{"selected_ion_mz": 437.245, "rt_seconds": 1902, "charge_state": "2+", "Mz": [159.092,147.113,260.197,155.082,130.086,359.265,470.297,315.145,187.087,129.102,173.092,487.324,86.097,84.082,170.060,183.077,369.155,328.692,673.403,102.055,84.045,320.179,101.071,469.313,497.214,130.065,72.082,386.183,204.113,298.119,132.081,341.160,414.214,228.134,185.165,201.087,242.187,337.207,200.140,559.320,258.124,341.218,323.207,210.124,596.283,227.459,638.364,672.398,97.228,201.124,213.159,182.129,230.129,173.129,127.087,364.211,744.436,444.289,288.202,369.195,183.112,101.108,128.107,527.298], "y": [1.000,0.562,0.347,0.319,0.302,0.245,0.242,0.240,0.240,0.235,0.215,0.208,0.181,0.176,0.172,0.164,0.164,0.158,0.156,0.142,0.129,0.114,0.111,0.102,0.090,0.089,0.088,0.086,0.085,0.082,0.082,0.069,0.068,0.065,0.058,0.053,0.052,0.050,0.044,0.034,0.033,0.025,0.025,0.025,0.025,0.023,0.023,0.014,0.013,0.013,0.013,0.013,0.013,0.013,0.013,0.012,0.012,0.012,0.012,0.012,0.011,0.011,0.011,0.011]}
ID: EAWQVLK
Confidence: 0.99
Modifications: none
Calculated monoisotopic mass: 872.4756 Da
Bond coverage: 6 of 6
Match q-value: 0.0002
Source protein: Lipoprotein (MXAN_5297, Q1D1M5)
Protein's organism: Myxococcus xanthus
Observed mass: 872.475 Da
What each peak is: 159.092 Imm-W; 147.113 y1; 260.197 y2; 130.086 y1-NH3; 359.265 y3; 470.297 y4-NH3; 315.145 WQ internal; 129.102 y1-H2O; 173.092 a2; 487.324 y4; 86.097 Imm-L/I; 84.082 Imm-K-NH3; 183.077 b2-H2O; 369.155 b3-H2O; 328.692 y5-NH3 2+; 673.403 y5; 102.055 a1; 84.045 Imm-E-H2O; 101.071 Imm-Q; 469.313 y4-H2O; 497.214 b4-H2O; 72.082 Imm-V; 386.183 AWQ internal; 414.214 WQV internal; 228.134 QV internal; 185.165 VL-CO internal; 201.087 b2; 242.187 y2-H2O; 337.207 y5 2+; 200.140 QV-CO internal; 258.124 AW internal; 341.218 QVL internal; 596.283 b5-H2O; 213.159 VL internal; 230.129 AW-CO internal; 364.211 y6-NH3 2+; 744.436 y6; 101.108 Imm-K; 527.298 WQVL internal

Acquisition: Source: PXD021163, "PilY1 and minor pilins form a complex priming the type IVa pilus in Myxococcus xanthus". Organism of origin: Myxococcus xanthus DK 1622. Recorded for this sample: strain: DK1622 derivative. The protease used was trypsin. Acquisition instrument: Q Exactive.